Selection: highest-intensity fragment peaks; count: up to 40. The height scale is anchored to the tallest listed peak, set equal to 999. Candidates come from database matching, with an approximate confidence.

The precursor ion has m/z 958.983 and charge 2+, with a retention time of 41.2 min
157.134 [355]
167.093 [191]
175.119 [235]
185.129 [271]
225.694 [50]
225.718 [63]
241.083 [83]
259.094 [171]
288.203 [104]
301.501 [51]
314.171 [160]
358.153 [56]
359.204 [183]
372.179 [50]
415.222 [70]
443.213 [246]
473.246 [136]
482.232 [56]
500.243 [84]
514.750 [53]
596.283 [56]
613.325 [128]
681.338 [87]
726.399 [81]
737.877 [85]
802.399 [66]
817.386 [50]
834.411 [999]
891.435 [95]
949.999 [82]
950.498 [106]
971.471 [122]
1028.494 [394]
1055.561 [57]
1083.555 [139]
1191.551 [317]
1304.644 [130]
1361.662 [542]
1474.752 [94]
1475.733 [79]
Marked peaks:
y1	175.119
y3	359.204
y4	473.246
y7	834.411
y8	1028.494
y8 2+	514.750
y9	1191.551
y9 2+	596.283
y10	1304.644
y11	1361.662
y11 2+	681.338
y12	1474.752
y12 2+	737.877
y13 2+	802.399
b2	185.129
b3	314.171
b4	443.213
b6	613.325
b7	726.399
b9	1083.555
y7-NH3	817.386
a2	157.134
a4	415.222
a9	1055.561
int(EE-H2O)	241.083
int(EE)	259.094
int(YH(cam))	358.153
int(IEE)	372.179
First choice: AIEEIGLYH(cam)PTYNPSR
Posterior probability: 0.90
Mods: carbamidomethylation on H9
Formula: C86H129N23O27
Backbone bonds with an ion: 11 of 15
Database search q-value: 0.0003
Observed mass: 1915.951 Da

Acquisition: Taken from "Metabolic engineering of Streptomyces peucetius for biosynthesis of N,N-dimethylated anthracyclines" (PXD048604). Sample species: Streptomyces peucetius subsp. caesius. Proteolytic enzyme: trypsin. The instrument was Q Exactive HF, and the fragmentation method was HCD.